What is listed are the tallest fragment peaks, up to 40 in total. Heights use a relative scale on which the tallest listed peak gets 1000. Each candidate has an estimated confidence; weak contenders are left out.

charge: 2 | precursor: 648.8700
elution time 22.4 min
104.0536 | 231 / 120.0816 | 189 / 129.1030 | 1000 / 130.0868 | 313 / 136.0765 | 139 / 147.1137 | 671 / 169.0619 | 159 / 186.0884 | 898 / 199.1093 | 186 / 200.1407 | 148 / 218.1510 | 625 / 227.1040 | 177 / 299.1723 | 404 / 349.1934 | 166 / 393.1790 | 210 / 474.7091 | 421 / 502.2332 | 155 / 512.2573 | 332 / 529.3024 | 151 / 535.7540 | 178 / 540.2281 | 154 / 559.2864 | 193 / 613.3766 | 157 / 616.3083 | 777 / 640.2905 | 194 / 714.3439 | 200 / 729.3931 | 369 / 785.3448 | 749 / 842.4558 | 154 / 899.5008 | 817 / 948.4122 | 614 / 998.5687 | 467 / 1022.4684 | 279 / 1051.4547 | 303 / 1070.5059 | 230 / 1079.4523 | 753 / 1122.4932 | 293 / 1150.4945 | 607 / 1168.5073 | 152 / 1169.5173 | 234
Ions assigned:
129.10  y1-H2O
130.09  y1-NH3
147.11  y1
169.06  b2-NH3
186.09  b2
299.17  b3
559.29  y6
616.31  y7
729.39  y8
899.50  y10
998.57  y11
Interpretation: GQIVGLLGPNGSGK (high, 99%)
Formula: C56H97N17O18
Bond coverage: 7 of 13
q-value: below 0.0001
From protein: ABC transporter (DEACI_1011, A0A8S0W245)
Protein positions: 30-43
Species: Acididesulfobacillus acetoxydans

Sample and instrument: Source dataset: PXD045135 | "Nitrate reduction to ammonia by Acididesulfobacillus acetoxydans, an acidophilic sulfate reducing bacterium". In terms of species, the sample is from Acididesulfobacillus acetoxydans. Sample conditions: strain: DSM 29876; material: cells; medium: anoxic basal medium with glycerol and yeast extract; time: mid-exponential phase; treatment: sulfate as electron acceptor (20 mM sulfate). Proteins were cut into peptides with trypsin. The instrument in this experiment was Orbitrap Exploris 480; ions were fragmented by HCD.